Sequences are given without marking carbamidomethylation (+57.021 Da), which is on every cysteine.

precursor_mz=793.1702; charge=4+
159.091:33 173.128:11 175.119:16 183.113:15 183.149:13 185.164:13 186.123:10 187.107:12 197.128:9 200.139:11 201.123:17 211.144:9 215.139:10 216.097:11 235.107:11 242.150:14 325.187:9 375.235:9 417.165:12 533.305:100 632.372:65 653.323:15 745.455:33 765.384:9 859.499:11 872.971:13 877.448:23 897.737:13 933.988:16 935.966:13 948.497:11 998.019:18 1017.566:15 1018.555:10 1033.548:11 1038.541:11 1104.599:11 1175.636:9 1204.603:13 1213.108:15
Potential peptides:
#1 VDGFGLFKERNFLTELQASGSQLVGTSLR [90%]
Modifications: none; Precursor error: -1.6 ppm; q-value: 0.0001; Taxon: Drosophila melanogaster; Measured neutral mass: 3168.652 Da
Interpreted peaks:
533.305: y5
632.372: y6
745.455: y7
877.448: b15^2+
998.019: b17^2+
201.123: SL internal
933.988: b16^2+
175.119: y1
1017.566: y10
183.113: SL-H2O internal
1213.108: b22^2+
242.150: LQ internal
1204.603: b22-NH3^2+
187.107: a2
173.128: SL-CO internal
216.097: SQ internal
1104.599: y11
215.139: LT internal
1175.636: y12
375.235: y3
197.128: LT-H2O internal

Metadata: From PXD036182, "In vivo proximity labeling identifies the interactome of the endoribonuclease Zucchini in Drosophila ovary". Species sampled: Drosophila melanogaster. Recorded for this sample: material: ovary; genotype: transgenic Zucchini-TurboID; treatment: bait: Zucchini-TurboID; extract: streptavidin-enriched biotinylated peptides. The enzyme used for digestion was trypsin. Instrument: Orbitrap Eclipse, HCD.